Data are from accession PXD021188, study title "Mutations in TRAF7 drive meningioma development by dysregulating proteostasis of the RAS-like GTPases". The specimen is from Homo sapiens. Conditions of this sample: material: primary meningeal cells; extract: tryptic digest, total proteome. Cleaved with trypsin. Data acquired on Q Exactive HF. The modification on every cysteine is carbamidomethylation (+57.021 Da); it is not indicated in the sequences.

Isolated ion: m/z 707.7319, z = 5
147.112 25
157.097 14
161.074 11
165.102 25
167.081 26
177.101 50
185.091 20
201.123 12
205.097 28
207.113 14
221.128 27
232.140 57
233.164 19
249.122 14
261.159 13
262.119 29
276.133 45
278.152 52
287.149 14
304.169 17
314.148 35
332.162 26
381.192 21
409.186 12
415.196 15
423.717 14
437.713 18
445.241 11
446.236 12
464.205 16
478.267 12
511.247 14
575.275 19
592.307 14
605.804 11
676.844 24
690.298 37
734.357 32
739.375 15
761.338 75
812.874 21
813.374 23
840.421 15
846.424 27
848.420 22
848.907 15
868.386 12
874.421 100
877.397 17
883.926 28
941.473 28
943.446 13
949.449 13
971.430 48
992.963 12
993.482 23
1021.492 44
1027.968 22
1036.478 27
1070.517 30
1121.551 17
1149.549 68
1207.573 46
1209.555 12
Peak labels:
147.112,y1
157.097,internal PS-CO
167.081,internal PS-H2O
185.091,internal PS
201.123,internal SI
221.128,internal TF-CO
233.164,internal LF-CO
249.122,internal TF
261.159,internal LF
262.119,internal FN
276.133,internal FQ
278.152,y2
287.149,b2-NH3
314.148,internal PSF-H2O
332.162,internal PSF
437.713,b7 2+
445.241,internal PSFL
464.205,b3
478.267,y4
511.247,b8 2+
575.275,b9 2+
592.307,y5
690.298,b5
739.375,y6
761.338,b6
812.874,y14 2+
813.374,y14 2+ isotope
840.421,y7
846.424,a7
868.386,y15-H2O 2+
874.421,b7
877.397,y15 2+
941.473,y8
971.430,y17 2+
1021.492,b8
1027.968,y18 2+
1070.517,y9
1121.551,a9
1149.549,b9
1207.573,y10
Suggested sequence: FRCPEALFQPSFLGMESCGIHETTFNSIMK, secure
Modifications: only the fixed ones
Theoretical neutral mass: 3533.6240 Da
Precursor mass error: -0.3 ppm
Explained intensity: 69%
Bond coverage: 19 of 29
Measured neutral mass: 3533.623 Da
Order not shown by the fragments: F1-C3, P4-E5, P10-F12, G14-M15, S17-I20, S27-I28